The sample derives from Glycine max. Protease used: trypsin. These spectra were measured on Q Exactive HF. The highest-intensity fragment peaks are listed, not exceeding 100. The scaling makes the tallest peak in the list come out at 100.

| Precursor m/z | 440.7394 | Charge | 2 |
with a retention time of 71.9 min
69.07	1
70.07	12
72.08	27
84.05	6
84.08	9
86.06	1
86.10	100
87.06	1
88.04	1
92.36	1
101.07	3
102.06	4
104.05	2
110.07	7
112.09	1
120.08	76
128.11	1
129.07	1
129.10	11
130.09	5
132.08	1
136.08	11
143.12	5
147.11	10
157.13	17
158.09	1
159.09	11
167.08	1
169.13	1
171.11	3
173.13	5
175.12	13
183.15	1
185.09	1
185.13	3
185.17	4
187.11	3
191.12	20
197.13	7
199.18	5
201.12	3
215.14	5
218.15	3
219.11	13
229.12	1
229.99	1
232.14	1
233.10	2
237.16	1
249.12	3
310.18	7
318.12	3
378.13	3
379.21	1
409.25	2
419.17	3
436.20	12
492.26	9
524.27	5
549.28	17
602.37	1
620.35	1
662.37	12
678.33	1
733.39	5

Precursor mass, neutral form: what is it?
Take the m/z, subtract 1.00728, multiply what remains by 2, and you get 879.464 Da.

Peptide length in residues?
7 residues.

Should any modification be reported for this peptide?
Yes. Mods: carbamidomethylation on C6.

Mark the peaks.
86.10 imm(L/I), 120.08 imm(F), 191.12 a2, 157.13 int AI-CO, 549.28 y4, 175.12 y1, 219.11 b2, 436.20 y3, 662.37 y5, 197.13 int IT-H2O, 215.14 int IT, 318.12 y2-NH3, 185.13 int AI, 419.17 y3-NH3, 158.09 y1-NH3, 112.09 imm(R-NH3)

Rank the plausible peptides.
FAIITC[+57.0215]R
Est. probability: 0.99

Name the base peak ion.
Assignment for m/z 86.10: imm(L/I), i.e. the immonium ion of leucine or isoleucine.

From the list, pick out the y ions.
y1, y3, y4 and y5.

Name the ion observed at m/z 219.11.
mz=219.11; ion=b2; description=the first 2 residues (FA), charge 1+

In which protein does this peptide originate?
Gamma-tocopherol methyltransferase (LOC732543, Q56GA2), residues 341 to 347 (other genes whose proteins hold it: 3).